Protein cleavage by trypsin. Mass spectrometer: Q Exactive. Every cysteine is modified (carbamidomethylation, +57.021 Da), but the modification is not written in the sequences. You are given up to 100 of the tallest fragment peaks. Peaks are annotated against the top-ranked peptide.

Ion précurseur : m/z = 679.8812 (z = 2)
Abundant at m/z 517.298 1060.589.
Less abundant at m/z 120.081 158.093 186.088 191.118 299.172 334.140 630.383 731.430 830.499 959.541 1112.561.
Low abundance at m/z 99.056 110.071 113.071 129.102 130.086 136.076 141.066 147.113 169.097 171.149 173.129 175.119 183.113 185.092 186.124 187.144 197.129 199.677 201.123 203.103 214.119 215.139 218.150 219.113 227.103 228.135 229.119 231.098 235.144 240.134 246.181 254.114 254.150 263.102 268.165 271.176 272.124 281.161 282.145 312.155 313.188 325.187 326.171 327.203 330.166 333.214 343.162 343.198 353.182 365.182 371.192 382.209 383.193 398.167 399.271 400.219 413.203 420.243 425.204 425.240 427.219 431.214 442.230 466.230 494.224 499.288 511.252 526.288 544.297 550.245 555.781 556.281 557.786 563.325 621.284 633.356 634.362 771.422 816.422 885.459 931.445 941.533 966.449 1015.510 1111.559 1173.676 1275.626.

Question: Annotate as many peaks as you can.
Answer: y1-H2O at 129.102 | y1-NH3 at 130.086 | y1 at 147.113 | a2 at 158.093 | VT-CO internal at 173.129 | VT-H2O internal at 183.113 | PS internal at 185.092 | b2 at 186.088 | LT-CO internal at 187.144 | LT-H2O internal at 197.129 | VT internal at 201.123 | TE-CO internal at 203.103 | LT internal at 215.139 | EV internal at 229.119 | TE internal at 231.098 | y2 at 246.181 | PSS-H2O internal at 254.114 | a3 at 271.176 | PSS internal at 272.124 | b3-H2O at 281.161 | b3-NH3 at 282.145 | b3 at 299.172 | TEV-H2O internal at 312.155 | TEV internal at 330.166 | y3 at 333.214 | PSSV internal at 371.192 | b4-H2O at 382.209 | b4-NH3 at 383.193 | b4 at 400.219 | y4 at 420.243 | TEVT internal at 431.214 | y5-H2O at 499.288 | b5-H2O at 511.252 | y5 at 517.298 | y6 at 630.383 | y7 at 731.430 | y8 at 830.499 | y9-H2O at 941.533 | y9 at 959.541 | y10 at 1060.589 | y11 at 1173.676

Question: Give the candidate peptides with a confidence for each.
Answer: NALTEVTIPSSVK
How sure: 99%

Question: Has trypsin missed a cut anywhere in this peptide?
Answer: No site was missed.

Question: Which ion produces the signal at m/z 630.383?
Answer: m/z 630.383 = y6; the last 6 residues (IPSSVK), charge 1+.

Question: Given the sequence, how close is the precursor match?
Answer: Theoretical m/z 679.8799; mass error +1.9 ppm.

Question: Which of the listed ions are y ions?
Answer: y1, y2, y3, y4, y5, y6, y7, y8, y9, y10 and y11.